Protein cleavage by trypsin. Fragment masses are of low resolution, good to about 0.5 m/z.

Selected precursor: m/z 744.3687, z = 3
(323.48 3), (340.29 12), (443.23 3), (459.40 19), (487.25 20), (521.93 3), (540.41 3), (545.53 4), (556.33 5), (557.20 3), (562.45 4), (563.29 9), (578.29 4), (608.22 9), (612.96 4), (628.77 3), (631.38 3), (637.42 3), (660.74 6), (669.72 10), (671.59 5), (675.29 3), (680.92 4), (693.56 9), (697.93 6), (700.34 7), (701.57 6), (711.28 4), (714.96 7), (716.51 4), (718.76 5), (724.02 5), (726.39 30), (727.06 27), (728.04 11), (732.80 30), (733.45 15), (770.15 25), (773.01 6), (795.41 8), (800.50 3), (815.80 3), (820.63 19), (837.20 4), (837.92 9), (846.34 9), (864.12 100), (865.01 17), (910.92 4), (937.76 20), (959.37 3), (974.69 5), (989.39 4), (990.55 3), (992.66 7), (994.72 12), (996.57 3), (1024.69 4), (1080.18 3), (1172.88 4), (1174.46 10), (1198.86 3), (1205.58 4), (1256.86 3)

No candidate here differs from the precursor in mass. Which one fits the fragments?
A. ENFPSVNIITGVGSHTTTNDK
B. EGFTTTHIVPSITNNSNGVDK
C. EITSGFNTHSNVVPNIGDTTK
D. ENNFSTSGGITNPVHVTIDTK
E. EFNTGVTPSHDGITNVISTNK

Choice D, ENNFSTSGGITNPVHVTIDTK.

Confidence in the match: 99%
Annotated peaks:
* 487.25 = b4-H2O
* 562.45 = y10++
* 612.96 = y11++
* 669.72 = y12++
* 675.29 = b6-H2O
* 697.93 = y13++
* 726.39 = y14++
* 770.15 = y15++
* 795.41 = y7-H2O
* 820.63 = y16++
* 837.20 = b8
* 864.12 = y17++
* 937.76 = y18++
* 989.39 = b10-H2O
* 990.55 = b10-H2O isotope
* 994.72 = y19++